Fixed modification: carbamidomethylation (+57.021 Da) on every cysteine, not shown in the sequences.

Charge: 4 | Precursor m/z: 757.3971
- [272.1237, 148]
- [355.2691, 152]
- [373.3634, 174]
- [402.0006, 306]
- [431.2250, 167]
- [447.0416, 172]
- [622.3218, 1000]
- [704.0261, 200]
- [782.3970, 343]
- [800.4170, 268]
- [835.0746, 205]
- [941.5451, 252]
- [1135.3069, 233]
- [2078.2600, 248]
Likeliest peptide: AGVDVTKEPIPVLPTVHYNM(ox)GGIPTNYK (prob. 45%); or something unlisted (prob. 55%)
Neutral mass: 3025.559 Da
Assigned peaks:
- [272.1237, 148] "int(GVD)"
- [355.2691, 152] "?"
- [373.3634, 174] "?"
- [402.0006, 306] "?"
- [431.2250, 167] "?"
- [447.0416, 172] "?"
- [622.3218, 1000] "y(5)"
- [704.0261, 200] "?"
- [782.3970, 343] "b(8)-H2O"
- [800.4170, 268] "b(8)"
- [835.0746, 205] "?"
- [941.5451, 252] "?"
- [1135.3069, 233] "?"
- [2078.2600, 248] "?"

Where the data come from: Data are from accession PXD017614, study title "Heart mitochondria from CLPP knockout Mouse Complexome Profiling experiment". The sample material stems from Mus musculus. The sample: material: heart mitochondria; extract: digitonin, BN-PAGE gel slices. Digestion: trypsin. Acquired on Q Exactive. Charge deconvolution was applied to those fragments whose charge was readable.